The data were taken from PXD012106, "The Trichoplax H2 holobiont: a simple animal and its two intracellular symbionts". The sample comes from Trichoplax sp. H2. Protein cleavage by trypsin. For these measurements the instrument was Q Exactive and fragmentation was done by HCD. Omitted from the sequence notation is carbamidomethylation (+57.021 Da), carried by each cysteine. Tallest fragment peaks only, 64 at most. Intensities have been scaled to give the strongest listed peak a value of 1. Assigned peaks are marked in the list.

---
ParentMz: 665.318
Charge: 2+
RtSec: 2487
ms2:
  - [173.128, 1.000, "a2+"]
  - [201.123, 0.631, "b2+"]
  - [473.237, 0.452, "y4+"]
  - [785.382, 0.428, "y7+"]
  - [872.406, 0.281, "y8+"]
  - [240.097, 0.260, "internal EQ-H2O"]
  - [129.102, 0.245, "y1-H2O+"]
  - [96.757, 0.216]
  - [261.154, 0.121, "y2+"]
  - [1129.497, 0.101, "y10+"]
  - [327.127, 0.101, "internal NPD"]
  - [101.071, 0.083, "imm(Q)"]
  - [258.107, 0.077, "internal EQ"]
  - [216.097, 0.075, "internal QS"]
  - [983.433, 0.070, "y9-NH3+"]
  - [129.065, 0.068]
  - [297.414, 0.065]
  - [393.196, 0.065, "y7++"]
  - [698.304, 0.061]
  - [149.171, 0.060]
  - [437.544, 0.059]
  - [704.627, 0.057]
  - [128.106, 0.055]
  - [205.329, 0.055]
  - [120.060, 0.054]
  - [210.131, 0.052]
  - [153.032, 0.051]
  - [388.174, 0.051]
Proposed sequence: TVEQSPTNPDNK
Certainty: 0.90
Calculated mass: 1328.6208 Da; Matched intensity: 82%; Bond coverage: 5 of 11; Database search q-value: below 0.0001; Measured neutral mass: 1328.621 Da